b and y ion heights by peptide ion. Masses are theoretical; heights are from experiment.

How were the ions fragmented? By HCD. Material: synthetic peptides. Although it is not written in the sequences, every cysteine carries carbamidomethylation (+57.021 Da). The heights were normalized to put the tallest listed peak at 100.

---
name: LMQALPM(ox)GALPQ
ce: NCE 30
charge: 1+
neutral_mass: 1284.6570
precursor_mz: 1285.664
mz: [147.08, 244.13, 245.13, 357.21, 444.23, 485.27, 557.31, 654.36, 729.36, 801.40, 842.44, 858.42, 929.46, 1042.54]
relInt: [2.1, 30.7, 3.1, 11.3, 50.9, 1.4, 22.1, 4.3, 100.0, 5.0, 5.5, 11.5, 34.0, 15.6]
label: ["y1", "y2", "b2", "y3", "b4", "y5", "b5", "b6", "y7", "b7", "y8", "b8", "b9", "b10"]

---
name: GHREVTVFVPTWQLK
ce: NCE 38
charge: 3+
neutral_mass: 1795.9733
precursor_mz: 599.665
mz: [147.11, 195.09, 260.20, 290.15, 340.68, 351.19, 386.72, 388.26, 390.21, 463.75, 480.23, 574.33, 579.30, 675.38, 680.35, 772.44, 779.42, 871.50, 926.48, 1025.55]
relInt: [32.6, 3.1, 21.8, 10.8, 29.8, 3.7, 26.8, 14.2, 23.5, 9.4, 10.6, 29.2, 12.5, 34.6, 32.3, 100.0, 76.8, 10.6, 61.6, 4.6]
label: ["y1", "b2", "y2", "b5++", "b6++", "b3", "y6++", "y3", "b7++", "b8++", "b4", "y4", "b5", "y5", "b6", "y6", "b7", "y7", "b8", "b9"]

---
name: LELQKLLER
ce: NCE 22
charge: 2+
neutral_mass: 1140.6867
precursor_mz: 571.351
mz: [175.12, 243.13, 356.22, 417.25, 450.29, 484.28, 514.81, 530.33, 658.42, 725.46, 786.48, 899.57, 967.58]
relInt: [16.4, 35.5, 7.3, 15.6, 100.0, 16.9, 15.7, 24.4, 29.4, 6.6, 31.6, 24.7, 15.1]
label: ["y1", "b2", "b3", "y3", "y7++", "b4", "y8++", "y4", "y5", "b6", "y6", "y7", "b8"]

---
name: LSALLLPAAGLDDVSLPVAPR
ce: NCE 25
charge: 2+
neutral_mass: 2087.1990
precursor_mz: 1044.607
mz: [272.17, 343.21, 385.24, 498.33, 539.33, 611.41, 652.41, 708.47, 739.40, 779.50, 795.95, 838.51, 850.54, 907.56, 909.03, 953.54, 1020.65, 1068.57, 1181.65, 1238.67, 1309.71, 1349.77, 1380.75, 1436.80, 1477.80, 1549.88, 1590.89]
relInt: [8.0, 5.5, 23.4, 55.6, 24.8, 35.3, 2.0, 0.8, 22.0, 1.8, 9.0, 1.8, 4.6, 1.1, 0.8, 2.6, 1.1, 4.7, 2.2, 13.2, 4.7, 1.8, 2.9, 1.1, 100.0, 2.1, 10.5]
label: ["y2", "y3", "b4", "b5", "y5", "b6", "y6", "b7", "y15++", "b8", "y16++", "y8", "b9", "b10", "y18++", "y9", "b11", "y10", "y11", "y12", "y13", "b14", "y14", "b15", "y15", "b16", "y16"]

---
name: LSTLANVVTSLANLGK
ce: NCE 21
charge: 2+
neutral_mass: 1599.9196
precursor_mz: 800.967
mz: [147.11, 204.13, 317.22, 415.26, 431.26, 486.29, 502.30, 600.34, 615.38, 699.40, 700.91, 702.41, 744.43, 798.47, 803.46, 899.52, 902.53, 1001.60, 1115.64, 1186.68, 1397.80]
relInt: [5.5, 31.4, 11.9, 8.3, 13.8, 19.0, 17.8, 12.9, 8.6, 27.7, 16.4, 24.6, 15.3, 12.3, 52.7, 7.4, 100.0, 18.3, 50.2, 30.0, 10.7]
label: ["y1", "y2", "y3", "b4", "y4", "b5", "y5", "b6", "y6", "b7", "y14++", "y7", "y15++", "b8", "y8", "b9", "y9", "y10", "y11", "y12", "b14"]

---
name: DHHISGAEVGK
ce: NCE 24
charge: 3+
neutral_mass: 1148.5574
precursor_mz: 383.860
mz: [147.11, 195.58, 204.13, 252.12, 252.14, 253.09, 280.66, 295.64, 303.20, 324.15, 324.17, 359.67, 380.71, 390.15, 424.19, 432.25, 449.24, 473.72, 502.23, 503.24, 503.28, 517.77, 560.30, 590.27, 647.34, 718.33, 760.42, 847.37]
relInt: [10.6, 4.7, 24.2, 10.2, 2.3, 14.0, 1.7, 53.0, 31.4, 10.0, 5.6, 16.6, 5.9, 100.0, 25.8, 21.4, 8.4, 4.4, 3.7, 9.6, 8.3, 2.8, 71.7, 4.5, 62.9, 7.6, 1.6, 17.3]
label: ["y1", "b3++", "y2", "b4++", "y5++", "b2", "y6++", "b5++", "y3", "b6++", "y7++", "b7++", "y8++", "b3", "b8++", "y4", "y9++", "b9++", "b10++", "b4", "y5", "y10++", "y6", "b5", "y7", "b7", "y8", "b8"]